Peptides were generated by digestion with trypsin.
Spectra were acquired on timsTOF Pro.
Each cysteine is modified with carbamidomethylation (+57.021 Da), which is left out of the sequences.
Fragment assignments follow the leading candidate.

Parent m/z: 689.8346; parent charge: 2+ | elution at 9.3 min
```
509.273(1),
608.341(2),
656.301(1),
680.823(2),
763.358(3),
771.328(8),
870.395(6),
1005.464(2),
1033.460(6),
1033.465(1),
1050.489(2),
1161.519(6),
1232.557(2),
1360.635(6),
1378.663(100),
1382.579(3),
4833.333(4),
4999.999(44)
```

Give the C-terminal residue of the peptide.
Lysine (K)

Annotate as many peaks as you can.
509.273 y4 | 608.341 y5 +V | 656.301 b6 | 771.328 b7 +D | 870.395 b8 +V | 1033.460 b9 +Y | 1161.519 b10 +Q | 1232.557 b11 +A | 1005.464 a9 | 680.823 precursor-H2O(2+) | 1378.663 precursor

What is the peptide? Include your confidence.
PATRDDDVYQAK - 99%

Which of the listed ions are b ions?
b6, b7, b8, b9, b10 and b11.

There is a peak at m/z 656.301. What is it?
The ion b6 gives the peak at m/z 656.301; it corresponds to the first 6 residues (PATRDD), charge 1+.